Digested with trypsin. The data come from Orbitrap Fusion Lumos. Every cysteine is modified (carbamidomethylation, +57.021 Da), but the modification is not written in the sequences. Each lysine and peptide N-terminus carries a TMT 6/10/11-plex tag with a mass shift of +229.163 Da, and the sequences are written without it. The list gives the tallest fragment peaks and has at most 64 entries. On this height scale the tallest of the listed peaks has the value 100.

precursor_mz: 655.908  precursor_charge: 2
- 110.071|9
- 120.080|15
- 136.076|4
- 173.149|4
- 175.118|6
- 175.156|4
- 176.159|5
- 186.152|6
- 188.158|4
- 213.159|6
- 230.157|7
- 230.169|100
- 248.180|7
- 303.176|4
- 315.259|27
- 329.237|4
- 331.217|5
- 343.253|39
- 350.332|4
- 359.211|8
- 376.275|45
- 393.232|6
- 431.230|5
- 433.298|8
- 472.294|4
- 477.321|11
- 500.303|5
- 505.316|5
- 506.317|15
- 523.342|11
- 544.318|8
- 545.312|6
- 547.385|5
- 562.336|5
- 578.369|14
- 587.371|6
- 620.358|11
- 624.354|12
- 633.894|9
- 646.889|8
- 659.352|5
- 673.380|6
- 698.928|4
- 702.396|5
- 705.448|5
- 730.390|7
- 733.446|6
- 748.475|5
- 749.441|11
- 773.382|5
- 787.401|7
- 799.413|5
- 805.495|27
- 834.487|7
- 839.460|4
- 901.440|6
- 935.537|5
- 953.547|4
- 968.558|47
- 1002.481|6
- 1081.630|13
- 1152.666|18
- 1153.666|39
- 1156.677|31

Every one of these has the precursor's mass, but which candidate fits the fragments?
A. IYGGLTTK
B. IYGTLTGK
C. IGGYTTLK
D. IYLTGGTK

IYGGLTTK, labeled A.

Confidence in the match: confident, 99%
Fragment ions: 136.076 Imm-Y, 230.169 intact tag, 315.259 a1+, 343.253 b1+, 376.275 y1+, 477.321 y2+, 506.317 b2+, 578.369 y3+, 620.358 b4+, 705.448 a5+, 733.446 b5+, 748.475 y5+, 805.495 y6+, 834.487 b6+, 935.537 b7+, 968.558 y7+